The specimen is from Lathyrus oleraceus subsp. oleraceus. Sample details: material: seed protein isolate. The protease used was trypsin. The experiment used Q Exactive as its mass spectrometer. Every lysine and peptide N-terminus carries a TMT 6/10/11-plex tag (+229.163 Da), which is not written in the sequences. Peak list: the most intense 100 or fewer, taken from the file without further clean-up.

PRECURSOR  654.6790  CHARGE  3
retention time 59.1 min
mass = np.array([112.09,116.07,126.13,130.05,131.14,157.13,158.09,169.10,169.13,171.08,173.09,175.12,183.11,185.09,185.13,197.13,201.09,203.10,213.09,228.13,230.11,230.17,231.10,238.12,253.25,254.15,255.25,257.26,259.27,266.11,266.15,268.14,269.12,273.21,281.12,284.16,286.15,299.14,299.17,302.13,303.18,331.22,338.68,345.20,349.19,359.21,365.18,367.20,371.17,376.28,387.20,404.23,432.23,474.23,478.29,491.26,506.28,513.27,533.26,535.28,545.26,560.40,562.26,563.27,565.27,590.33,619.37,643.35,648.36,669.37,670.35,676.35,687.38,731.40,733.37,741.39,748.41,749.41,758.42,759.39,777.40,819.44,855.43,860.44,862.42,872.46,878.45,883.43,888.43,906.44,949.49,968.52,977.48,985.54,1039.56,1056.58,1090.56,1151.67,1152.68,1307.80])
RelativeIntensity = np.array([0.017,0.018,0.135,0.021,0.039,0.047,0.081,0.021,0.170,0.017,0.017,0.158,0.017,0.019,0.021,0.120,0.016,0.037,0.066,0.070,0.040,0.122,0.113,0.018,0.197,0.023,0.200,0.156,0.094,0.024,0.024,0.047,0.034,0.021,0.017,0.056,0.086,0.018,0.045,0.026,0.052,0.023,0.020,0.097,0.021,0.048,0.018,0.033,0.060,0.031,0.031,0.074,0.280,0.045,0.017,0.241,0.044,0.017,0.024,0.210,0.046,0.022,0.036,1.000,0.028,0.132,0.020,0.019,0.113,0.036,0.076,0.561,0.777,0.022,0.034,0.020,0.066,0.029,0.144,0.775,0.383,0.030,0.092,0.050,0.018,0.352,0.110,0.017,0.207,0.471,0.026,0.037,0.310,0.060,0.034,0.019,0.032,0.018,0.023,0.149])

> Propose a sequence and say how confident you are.
DSMITEALNAPVSTQR
Probability correct: 99%
Runners-up: none close

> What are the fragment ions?
112.09 imm(R-NH3), 126.13 reporter, 131.14 reporter, 157.13 AL-CO internal, 158.09 y1-NH3, 169.10 AP internal, 169.13 PV-CO internal, 173.09 EA-CO internal, 175.12 y1, 185.13 AL internal, 197.13 PV internal, 201.09 EA internal, 203.10 TE-CO internal, 213.09 TE-H2O internal, 228.13 LN internal, 230.11 TQ internal, 230.17 whole tag, 231.10 TE internal, 266.15 PVS-H2O internal, 284.16 PVS internal, 286.15 y2-NH3, 299.17 ALN internal, 302.13 TEA internal, 303.18 y2, 345.20 b1, 387.20 y3-NH3, 432.23 b2, 474.23 y4-NH3, 491.26 y4, 513.27 PVSTQ internal, 535.28 a3, 545.26 b3-H2O, 563.27 b3, 590.33 y5, 648.36 a4, 669.37 y6-H2O, 670.35 y6-NH3, 676.35 b4, 687.38 y6, 741.39 y7-NH3, 749.41 a5, 758.42 y7, 759.39 b5-H2O, 777.40 b5, 855.43 y8-NH3, 872.46 y8, 878.45 a6, 888.43 b6-H2O, 906.44 b6, 949.49 a7, 968.52 y9-NH3, 977.48 b7, 985.54 y9, 1039.56 y10-NH3, 1056.58 y10, 1090.56 b8